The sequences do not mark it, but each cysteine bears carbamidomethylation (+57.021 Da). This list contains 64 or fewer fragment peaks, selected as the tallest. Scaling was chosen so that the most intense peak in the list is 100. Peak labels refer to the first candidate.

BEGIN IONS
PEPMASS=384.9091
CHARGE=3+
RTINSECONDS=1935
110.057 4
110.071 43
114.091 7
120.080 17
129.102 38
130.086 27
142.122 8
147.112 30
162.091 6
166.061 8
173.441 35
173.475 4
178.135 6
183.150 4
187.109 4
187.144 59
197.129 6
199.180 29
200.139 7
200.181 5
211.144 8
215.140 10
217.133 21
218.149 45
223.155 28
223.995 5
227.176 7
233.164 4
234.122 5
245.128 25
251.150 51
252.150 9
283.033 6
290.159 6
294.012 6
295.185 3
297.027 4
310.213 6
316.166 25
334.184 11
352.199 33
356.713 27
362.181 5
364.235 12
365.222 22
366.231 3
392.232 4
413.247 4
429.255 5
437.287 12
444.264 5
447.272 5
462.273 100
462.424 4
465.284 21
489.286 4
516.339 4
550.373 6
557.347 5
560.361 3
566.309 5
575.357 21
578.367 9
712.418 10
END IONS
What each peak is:
ion	m/z
y1 +K	147.112
y2 +A	218.149
y3 +F	365.222
y4 +P	462.273
y5 +L	575.357
y6 +H	712.418
y6²⁺	356.713
y7²⁺ +I	413.247
b2 +IL	227.176
b5 +TIH	578.367
y1-H2O	129.102
y1-NH3	130.086
y2-H2O	200.139
y4-H2O	444.264
b3-H2O	310.213
b5-H2O	560.361
a2	199.180
a5	550.373
internal LP-CO	183.150
internal LT-CO	187.144
internal LT-H2O	197.129
internal LP	211.144
internal LT	215.140
internal PF-CO	217.133
internal IH-CO	223.155
internal PF	245.128
internal IH	251.150
internal PFA	316.166
internal TIH	352.199
internal IHL	364.235
internal LTIH	465.284
imm H	110.071
imm F	120.080
First choice: ILTIHLPFAK
Chance of being right: 0.99
PTMs: none; Precursor error: -1.0 ppm; Bonds covered: 8 of 9; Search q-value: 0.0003; Protein: arsenite-transporting ATPase (arsA, D5REL5); Position in protein: 327-336; Organism: Fusobacterium nucleatum; Neutral mass: 1151.705 Da

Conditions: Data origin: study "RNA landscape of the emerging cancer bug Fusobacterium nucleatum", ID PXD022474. The origin of the sample is Fusobacterium nucleatum subsp. nucleatum ATCC 23726. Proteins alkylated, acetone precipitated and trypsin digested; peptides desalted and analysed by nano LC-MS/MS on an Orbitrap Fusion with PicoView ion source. Conditions of this sample: strain: ATCC 23726. enzyme=trypsin. Measured on Orbitrap Fusion (HCD).